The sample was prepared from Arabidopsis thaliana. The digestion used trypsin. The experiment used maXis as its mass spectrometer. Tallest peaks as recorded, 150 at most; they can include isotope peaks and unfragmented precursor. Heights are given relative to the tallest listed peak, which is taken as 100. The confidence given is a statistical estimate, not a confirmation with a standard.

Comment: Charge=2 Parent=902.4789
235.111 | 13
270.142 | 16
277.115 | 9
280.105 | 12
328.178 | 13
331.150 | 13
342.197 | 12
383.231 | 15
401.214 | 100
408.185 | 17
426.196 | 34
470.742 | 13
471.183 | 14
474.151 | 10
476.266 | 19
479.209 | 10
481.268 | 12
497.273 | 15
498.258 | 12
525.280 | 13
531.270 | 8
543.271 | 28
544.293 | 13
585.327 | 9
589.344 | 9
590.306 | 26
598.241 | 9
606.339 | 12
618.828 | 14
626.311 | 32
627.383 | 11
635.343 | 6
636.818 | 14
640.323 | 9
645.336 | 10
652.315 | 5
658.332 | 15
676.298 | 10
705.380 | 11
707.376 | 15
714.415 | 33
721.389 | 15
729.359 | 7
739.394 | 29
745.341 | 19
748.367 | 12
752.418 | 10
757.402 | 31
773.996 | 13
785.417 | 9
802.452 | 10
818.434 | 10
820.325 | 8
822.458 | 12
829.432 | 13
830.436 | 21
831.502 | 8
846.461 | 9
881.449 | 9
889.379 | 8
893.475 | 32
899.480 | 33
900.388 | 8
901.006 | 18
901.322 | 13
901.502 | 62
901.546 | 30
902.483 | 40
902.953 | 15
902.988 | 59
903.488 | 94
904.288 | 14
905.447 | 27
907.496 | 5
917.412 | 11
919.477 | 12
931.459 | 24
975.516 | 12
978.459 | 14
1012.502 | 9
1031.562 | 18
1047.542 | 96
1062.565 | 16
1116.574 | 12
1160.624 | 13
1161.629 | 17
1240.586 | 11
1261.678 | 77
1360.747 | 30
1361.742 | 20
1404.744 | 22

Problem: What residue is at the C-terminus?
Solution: Arginine, i.e. R.

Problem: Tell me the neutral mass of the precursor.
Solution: A neutral mass of 1802.943 Da follows from (m/z − 1.00728) × 2.

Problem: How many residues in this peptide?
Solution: The peptide is 17 residues long.

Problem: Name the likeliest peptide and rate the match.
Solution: EGGSLVTLFADSLLPER (0.99)

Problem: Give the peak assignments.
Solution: 401.214 y3 | 426.196 b5-H2O | 497.273 y4-NH3 | 543.271 b6 | 626.311 b7-H2O | 627.383 y5 | 714.415 y6 | 739.394 b8-H2O | 757.402 b8 | 829.432 y7 | 893.475 p-H2O 2+ | 902.483 p 2+ | 902.988 p 2+ M+1 | 903.488 p 2+ M+2 | 975.516 b10 | 1047.542 y9 | 1160.624 y10 | 1161.629 y10 M+1 | 1261.678 y11 | 1360.747 y12 | 1361.742 y12 M+1

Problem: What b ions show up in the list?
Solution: b6, b8 and b10.

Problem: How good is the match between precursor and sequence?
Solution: The calculated m/z is 902.4780, so the error is +1.0 ppm.

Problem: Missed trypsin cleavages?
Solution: No site was missed.

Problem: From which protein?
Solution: Nuclear pore complex protein NUP88 (NUP88, Q9FFK6), residues 457 to 473 (other genes whose proteins hold it: 3).